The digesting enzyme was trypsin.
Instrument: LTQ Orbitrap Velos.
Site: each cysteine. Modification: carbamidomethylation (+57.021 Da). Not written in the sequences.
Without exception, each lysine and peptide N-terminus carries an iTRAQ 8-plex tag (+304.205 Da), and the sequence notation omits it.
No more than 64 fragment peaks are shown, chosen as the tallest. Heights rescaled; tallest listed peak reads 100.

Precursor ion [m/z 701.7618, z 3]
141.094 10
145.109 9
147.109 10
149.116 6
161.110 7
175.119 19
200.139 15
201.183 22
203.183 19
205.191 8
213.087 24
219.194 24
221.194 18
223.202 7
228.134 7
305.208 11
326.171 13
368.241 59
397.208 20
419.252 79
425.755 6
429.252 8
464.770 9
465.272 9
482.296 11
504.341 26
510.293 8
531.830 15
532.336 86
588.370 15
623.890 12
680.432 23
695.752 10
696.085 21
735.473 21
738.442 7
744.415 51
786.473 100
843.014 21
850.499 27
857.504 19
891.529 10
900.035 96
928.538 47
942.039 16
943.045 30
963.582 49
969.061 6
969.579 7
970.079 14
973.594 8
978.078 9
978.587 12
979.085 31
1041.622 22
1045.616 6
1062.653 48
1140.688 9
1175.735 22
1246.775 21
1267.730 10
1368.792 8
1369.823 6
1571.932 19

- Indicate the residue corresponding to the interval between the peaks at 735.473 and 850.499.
  The spacing comes out at 115.026. That corresponds to aspartate (D), residue mass 115.027.

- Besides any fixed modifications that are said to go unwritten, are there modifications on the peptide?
  No modification to report.

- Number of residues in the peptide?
  Length: 13 residues.

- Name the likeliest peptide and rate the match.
  NLPDIAIVIDQKR 0.99

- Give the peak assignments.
  175.119 is y1, 213.087 is internal PD, 326.171 is internal LPD, 368.241 is y3++, 397.208 is internal PDIA, 419.252 is b1, 425.755 is y4++, 482.296 is y5++, 504.341 is a2, 510.293 is internal PDIAI, 531.830 is y6++, 532.336 is b2, 588.370 is y7++, 623.890 is y8++, 680.432 is y9++, 695.752 is p-H2O+++, 696.085 is p-NH3+++, 735.473 is y3, 744.415 is b4, 786.473 is y11++, 843.014 is y12++, 850.499 is y4, 857.504 is b5, 928.538 is b6, 963.582 is y5, 1041.622 is b7, 1045.616 is y6-NH3, 1062.653 is y6, 1140.688 is b8, 1175.735 is y7, 1246.775 is y8, 1368.792 is b10, 1571.932 is y11

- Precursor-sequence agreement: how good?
  With a calculated m/z of 701.7630, the error comes to -1.8 ppm.

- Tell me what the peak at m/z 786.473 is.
  m/z 786.473 is assigned as y11++, that is, the last 11 residues (PDIAIVIDQKR), charge 2+.

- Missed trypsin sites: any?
  Count: 1. Location: after K12.

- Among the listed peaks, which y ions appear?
  y1, y3, y4, y5, y6, y7, y8, y9, y11 and y12.